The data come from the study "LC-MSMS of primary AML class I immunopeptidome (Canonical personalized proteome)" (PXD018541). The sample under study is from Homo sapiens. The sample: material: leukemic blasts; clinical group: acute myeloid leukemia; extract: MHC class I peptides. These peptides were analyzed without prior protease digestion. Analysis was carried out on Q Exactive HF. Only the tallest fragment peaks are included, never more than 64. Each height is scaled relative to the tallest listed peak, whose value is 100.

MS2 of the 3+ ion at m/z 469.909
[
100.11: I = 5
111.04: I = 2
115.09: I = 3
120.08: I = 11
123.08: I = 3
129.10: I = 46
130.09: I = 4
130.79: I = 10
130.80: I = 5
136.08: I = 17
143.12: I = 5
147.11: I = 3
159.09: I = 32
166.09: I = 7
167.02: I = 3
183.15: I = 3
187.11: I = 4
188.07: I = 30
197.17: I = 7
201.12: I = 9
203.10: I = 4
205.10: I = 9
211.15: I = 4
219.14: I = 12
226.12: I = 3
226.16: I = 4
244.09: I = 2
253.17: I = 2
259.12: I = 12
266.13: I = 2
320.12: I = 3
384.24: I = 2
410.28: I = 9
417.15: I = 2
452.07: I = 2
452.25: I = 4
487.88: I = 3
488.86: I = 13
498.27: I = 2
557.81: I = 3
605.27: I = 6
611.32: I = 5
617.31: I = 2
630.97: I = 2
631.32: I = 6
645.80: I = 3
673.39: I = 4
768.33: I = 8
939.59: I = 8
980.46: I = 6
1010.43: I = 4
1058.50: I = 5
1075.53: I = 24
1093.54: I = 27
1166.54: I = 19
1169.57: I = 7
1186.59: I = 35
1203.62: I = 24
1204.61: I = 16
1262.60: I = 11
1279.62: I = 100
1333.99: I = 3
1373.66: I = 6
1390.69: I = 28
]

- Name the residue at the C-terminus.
  The residue is tryptophan (W).

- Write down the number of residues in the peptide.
  10 residues.

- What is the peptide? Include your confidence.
  KIRNQYREDW (99%)

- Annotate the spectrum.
  136.08 is imm(Y) | 159.09 is imm(W) | 205.10 is y1+ | 320.12 is y2+ | 384.24 is internal IRN | 605.27 is y4+ | 768.33 is y5+ | 1010.43 is y7+ | 1166.54 is y8+ | 1186.59 is b9-NH3+ | 1203.62 is b9+ | 1262.60 is y9-NH3+ | 1279.62 is y9+

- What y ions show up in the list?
  y1, y2, y4, y5, y7, y8 and y9.

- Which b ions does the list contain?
  b9.

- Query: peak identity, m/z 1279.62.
  The peak at m/z 1279.62 belongs to y9+, i.e. the last 9 residues (IRNQYREDW), charge 1+.